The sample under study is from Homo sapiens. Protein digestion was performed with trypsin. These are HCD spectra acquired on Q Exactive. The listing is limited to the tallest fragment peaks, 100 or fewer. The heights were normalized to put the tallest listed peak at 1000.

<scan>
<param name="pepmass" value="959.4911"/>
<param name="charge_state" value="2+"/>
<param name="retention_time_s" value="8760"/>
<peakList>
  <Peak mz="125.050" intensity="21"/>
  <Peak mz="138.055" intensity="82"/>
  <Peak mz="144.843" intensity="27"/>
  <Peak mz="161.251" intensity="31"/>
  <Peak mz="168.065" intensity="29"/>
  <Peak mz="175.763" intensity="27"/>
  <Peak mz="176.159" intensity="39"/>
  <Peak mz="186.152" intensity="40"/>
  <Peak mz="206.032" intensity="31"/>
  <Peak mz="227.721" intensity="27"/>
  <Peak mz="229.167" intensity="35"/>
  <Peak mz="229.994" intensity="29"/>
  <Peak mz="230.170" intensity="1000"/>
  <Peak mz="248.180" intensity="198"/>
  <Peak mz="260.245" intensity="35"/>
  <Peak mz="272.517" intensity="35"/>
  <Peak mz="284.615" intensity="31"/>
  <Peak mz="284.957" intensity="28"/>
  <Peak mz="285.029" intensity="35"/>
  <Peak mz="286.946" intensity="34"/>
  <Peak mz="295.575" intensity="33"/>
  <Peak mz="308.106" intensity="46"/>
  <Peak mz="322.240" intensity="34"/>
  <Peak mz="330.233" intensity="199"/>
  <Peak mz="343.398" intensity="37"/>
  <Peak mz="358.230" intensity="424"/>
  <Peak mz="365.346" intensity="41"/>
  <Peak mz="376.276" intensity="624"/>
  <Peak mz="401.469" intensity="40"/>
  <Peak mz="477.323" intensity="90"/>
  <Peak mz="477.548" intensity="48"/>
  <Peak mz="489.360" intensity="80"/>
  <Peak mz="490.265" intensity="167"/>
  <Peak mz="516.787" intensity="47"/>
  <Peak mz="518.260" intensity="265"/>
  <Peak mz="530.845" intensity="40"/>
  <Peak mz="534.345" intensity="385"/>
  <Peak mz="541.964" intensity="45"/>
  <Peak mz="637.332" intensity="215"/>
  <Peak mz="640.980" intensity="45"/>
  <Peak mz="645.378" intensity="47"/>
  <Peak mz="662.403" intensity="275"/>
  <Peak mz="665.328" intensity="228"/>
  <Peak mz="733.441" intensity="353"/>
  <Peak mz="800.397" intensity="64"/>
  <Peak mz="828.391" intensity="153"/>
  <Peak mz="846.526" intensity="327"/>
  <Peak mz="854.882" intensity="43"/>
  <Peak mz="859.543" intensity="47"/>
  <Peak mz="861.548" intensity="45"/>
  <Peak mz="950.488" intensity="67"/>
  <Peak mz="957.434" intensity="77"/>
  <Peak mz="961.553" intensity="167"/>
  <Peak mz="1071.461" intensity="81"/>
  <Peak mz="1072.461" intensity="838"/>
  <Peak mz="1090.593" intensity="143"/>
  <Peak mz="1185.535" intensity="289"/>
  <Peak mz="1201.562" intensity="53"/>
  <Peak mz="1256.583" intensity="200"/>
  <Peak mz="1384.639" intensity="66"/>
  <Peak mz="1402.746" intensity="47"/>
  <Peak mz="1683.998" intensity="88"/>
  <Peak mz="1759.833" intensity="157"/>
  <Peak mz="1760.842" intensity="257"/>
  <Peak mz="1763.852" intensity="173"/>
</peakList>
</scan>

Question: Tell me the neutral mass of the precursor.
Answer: Subtract 1.00728 from the m/z and multiply the result by 2: 1916.968 Da.

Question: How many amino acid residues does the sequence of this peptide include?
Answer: Number of residues: 12.

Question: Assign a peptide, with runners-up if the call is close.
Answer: (tmt)-QC(cam)FYEDIAQGTK(tmt) 0.99

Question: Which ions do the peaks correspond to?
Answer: intact tag 230.170; b6 1072.461; y1 376.276; b1 358.230; y3 534.345; y5 733.441; y6 846.526; b7 1185.535; y4 662.403; b2 518.260; b3 665.328; a3 637.332; b8 1256.583; a1 330.233; a2 490.265; y7 961.553; b4 828.391; y8 1090.593; y2 477.323; b5 957.434; precursor-18^2+ 950.488; b9 1384.639; a4 800.397; y4-17 645.378; int(C(cam)F) 308.106